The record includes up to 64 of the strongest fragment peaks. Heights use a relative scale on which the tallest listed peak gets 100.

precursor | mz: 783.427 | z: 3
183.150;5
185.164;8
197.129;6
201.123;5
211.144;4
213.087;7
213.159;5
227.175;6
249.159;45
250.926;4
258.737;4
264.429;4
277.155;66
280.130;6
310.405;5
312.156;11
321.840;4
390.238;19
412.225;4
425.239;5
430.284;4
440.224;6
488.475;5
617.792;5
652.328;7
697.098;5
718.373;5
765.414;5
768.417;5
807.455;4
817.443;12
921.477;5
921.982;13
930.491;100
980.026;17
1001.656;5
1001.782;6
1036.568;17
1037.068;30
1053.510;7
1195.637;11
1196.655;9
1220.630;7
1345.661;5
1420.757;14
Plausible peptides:
1) YLLVPEGRPQPSGFVGYTVIR	0.90
Modified residues: none | Formula: C110H170N28O29 | Monoisotopic mass: 2347.2689 Da | Explained intensity: 72% | Cleavages seen: 6 of 20 | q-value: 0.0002 | Precursor neutral mass: 2347.259 Da
Fragment assignments: 185.164 internal LV-CO; 197.129 internal VP; 201.123 internal TV; 213.159 internal LV; 227.175 internal LL; 249.159 a2; 277.155 b2; 390.238 b3; 440.224 internal PEGR; 817.443 y15^2; 921.477 y17-H2O^2; 921.982 b17-H2O^2; 930.491 y17^2; 980.026 y18^2; 1036.568 y19^2; 1037.068 y19^2+i; 1195.637 y11; 1420.757 y13

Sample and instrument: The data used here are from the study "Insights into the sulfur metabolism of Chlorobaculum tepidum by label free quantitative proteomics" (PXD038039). Derived from Chlorobaculum tepidum TLS. Experimental condition: material: whole cell lysate; time: 40 hours post incubation. The protease used was trypsin. The peptide ions were fragmented by HCD.